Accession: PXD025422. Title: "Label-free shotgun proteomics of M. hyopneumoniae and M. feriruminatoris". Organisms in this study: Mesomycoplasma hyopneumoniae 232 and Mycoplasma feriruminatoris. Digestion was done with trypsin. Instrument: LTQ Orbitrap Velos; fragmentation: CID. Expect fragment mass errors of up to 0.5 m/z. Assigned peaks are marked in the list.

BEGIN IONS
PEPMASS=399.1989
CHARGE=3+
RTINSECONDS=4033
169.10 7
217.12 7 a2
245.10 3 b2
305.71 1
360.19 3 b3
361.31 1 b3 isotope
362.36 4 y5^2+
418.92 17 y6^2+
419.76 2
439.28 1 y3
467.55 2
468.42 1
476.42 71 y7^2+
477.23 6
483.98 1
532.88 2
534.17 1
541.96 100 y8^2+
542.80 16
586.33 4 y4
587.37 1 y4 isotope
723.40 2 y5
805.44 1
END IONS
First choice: IMDLHFYEK
P(correct): 99%
Lower-ranked matches: -
Mods: none | Chemical formula: C56H82N12O15S | Error: +0.5 ppm | Intensity explained: 84% | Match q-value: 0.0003 | Source protein: Uncharacterized protein (mhp173, Q601M9) | Position in protein: 128-136 | Species: Mesomycoplasma hyopneumoniae | Measured neutral mass: 1194.575 Da | Order not shown by the fragments: Y7-K9